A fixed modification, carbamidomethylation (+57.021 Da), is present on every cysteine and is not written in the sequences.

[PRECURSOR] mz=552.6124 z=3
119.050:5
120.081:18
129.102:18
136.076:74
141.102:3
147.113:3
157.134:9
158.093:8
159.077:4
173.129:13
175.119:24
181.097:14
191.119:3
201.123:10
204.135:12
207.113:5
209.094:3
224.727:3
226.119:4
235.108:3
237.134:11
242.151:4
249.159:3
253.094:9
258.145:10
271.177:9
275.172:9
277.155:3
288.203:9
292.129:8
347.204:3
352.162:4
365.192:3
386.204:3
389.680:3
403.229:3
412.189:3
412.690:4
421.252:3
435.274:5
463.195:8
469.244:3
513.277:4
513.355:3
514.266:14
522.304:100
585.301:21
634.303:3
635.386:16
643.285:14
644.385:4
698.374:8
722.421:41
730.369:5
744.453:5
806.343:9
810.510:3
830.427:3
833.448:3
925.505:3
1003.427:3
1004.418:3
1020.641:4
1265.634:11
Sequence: YQVHDYQSISFLR, 0.99
Chemical formula: C76H110N20O22 | Explained intensity: 65% | Bond coverage: 10 of 12 | Protein: Phosphatidylinositol transfer protein SFH5 (BJF96_g8047, A0A2J8BV69) | Organism: Verticillium dahliae | Precursor neutral mass: 1654.815 Da | Order taken from the database: Y1-Q2, H4-D5
Fragment matches: {"120.081": "immonium F", "136.076": "immonium Y", "158.093": "y1-NH3", "173.129": "SI-CO internal", "175.119": "y1", "201.123": "SI internal", "207.113": "SF-CO internal", "235.108": "SF internal", "237.134": "VH internal", "253.094": "HD internal", "271.177": "y2-NH3", "288.203": "y2", "292.129": "b2", "352.162": "VHD internal", "365.192": "QVH internal", "435.274": "y3", "522.304": "y4", "635.386": "y5", "643.285": "b5", "722.421": "y6", "806.343": "b6", "833.448": "y7-NH3", "1003.427": "b8-H2O", "1004.418": "b8-NH3", "1265.634": "y10"}

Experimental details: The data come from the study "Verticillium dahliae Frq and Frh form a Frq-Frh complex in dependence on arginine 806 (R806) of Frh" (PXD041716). The sample was sourced from Verticillium dahliae JR2. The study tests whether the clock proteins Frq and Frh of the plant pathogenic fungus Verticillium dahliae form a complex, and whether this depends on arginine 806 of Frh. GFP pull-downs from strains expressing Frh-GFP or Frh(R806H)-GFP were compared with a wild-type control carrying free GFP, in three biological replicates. Digestion of the proteins employed trypsin. Data acquired on Q Exactive HF. Processing: isotope clusters collapsed and converted to charge 1; other peaks left as measured.